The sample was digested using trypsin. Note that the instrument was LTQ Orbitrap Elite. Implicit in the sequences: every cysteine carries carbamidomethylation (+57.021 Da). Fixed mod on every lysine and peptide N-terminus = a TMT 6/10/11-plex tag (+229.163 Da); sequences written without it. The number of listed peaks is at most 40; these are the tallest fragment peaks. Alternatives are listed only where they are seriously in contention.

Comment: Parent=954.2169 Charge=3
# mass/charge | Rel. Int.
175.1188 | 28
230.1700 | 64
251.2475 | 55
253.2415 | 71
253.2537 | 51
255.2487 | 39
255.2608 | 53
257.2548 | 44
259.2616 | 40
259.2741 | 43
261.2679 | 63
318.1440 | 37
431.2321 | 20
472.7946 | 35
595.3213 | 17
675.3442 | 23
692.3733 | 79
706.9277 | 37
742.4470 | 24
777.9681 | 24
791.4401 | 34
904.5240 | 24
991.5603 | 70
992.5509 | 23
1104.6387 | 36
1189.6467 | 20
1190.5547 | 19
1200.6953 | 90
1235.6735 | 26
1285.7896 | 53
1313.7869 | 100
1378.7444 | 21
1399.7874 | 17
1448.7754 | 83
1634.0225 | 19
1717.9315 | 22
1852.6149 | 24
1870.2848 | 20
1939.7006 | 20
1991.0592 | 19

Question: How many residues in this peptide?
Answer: Peptide length = 24 residues.

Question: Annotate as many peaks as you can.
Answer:
b9: 1313.7869
b8: 1200.6953
y14: 1448.7754
y6: 692.3733
y9: 991.5603
whole tag: 230.1700
a9: 1285.7896
internal PGY: 318.1440
b10 2+: 706.9277
y10: 1104.6387
b4 2+: 472.7946
y7: 791.4401
y1: 175.1188
y11: 1235.6735
b12 2+: 777.9681
y8: 904.5240
b11 2+: 742.4470
y6-NH3: 675.3442
y5: 595.3213

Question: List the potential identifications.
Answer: ELKDAGAGLVAAAMISIVPGYISR (99%)

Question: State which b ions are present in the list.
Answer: b4, b8, b9, b10, b11 and b12.

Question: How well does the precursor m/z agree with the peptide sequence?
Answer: The expected m/z is 954.2172, making the error -0.3 ppm.

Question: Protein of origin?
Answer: Dolichyl-diphosphooligosaccharide--protein glycosyltransferase subunit STT3A (MGAL_10B015109, A0A8B6H044), residues 512 to 535.

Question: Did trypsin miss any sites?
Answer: missed=1; after K3.